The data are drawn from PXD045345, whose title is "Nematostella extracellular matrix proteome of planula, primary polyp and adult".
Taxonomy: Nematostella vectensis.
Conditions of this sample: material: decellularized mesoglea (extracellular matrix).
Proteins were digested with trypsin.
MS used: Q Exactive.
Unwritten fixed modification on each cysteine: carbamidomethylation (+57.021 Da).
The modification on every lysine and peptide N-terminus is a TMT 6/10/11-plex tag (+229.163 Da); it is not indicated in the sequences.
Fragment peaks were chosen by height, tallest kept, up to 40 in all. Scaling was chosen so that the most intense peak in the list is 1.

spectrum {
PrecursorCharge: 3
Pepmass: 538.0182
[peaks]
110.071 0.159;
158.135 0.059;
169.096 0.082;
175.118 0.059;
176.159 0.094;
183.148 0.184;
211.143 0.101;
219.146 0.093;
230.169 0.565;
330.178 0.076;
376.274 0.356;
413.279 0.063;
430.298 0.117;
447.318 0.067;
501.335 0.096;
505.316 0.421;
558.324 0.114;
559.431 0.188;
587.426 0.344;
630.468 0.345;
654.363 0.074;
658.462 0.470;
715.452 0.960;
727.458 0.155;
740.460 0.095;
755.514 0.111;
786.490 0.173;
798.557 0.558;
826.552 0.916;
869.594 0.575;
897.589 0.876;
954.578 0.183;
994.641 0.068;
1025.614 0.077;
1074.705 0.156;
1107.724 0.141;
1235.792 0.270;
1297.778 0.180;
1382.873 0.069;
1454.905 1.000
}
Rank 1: KAPAAPLEK (very strong, 99%)
Mods: only the fixed ones
Intensity explained: 72%
Bonds covered: 8 of 8
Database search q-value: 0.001
Protein: ShKT domain-containing protein (NEMVEDRAFT_v1g241766, A7RZH9)
Residues: 148-156
Termini: one end was not made by the enzyme
Order not fixed by the main ion series: none
Fragment assignments:
  376.274 y1+
  505.316 y2+
  715.452 y4+
  786.490 y5+
  954.578 y7+
  1025.614 y8+
  587.426 b1+
  658.462 b2+
  755.514 b3+
  826.552 b4+
  897.589 b5+
  994.641 b6+
  1107.724 b7+
  559.431 a1+
  630.468 a2+
  798.557 a4+
  869.594 a5+
  169.096 internal AP
  183.148 internal PL-CO
  211.143 internal PL
  230.169 intact tag